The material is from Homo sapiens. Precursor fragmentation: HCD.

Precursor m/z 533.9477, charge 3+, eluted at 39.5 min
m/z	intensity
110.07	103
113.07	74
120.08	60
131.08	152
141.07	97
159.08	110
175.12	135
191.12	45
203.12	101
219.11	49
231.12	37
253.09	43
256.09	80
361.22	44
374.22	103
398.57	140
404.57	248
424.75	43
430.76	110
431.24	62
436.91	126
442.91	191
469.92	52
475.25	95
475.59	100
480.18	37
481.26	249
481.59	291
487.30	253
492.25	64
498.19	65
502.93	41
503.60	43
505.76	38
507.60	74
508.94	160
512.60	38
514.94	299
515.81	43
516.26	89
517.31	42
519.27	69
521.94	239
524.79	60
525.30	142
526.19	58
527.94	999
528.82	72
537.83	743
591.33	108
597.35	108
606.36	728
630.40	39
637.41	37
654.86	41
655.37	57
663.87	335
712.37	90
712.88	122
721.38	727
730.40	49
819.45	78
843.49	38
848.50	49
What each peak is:
ion	m/z
Imm-H	110.07
a2	131.08
b2-H2O	141.07
b2	159.08
y1	175.12
internal-VM-CO	203.12
internal-VM	231.12
internal-DH	253.09
b3-H2O	256.09
y3	361.22
y6^2+	374.22
y7^2+	430.76
y11^3+	442.91
y12^3+	481.26
y12^3+ 13C	481.59
y8^2+	487.30
a5	498.19
y13^3+	514.94
b5	526.19
prec-H2O^3+	527.94
y9-H2O^2+	528.82
y9^2+	537.83
y5	591.33
y10-H2O^2+	597.35
y10^2+	606.36
y11-H2O^2+	654.86
y11-H2O^2+ 13C	655.37
y11^2+	663.87
y12-H2O^2+	712.37
y12-H2O^2+ 13C	712.88
y12^2+	721.38
y6-NH3	730.40
y7-NH3	843.49
Plausible peptides:
#1 GTDDHTLIRVMVSR (very high)
Mods: none; Formula: C66H114N22O22S; Monoisotopic mass: 1598.8199 Da; Protein's organism: Homo sapiens; Residues whose order the peaks leave open: V10-M11, V12-S13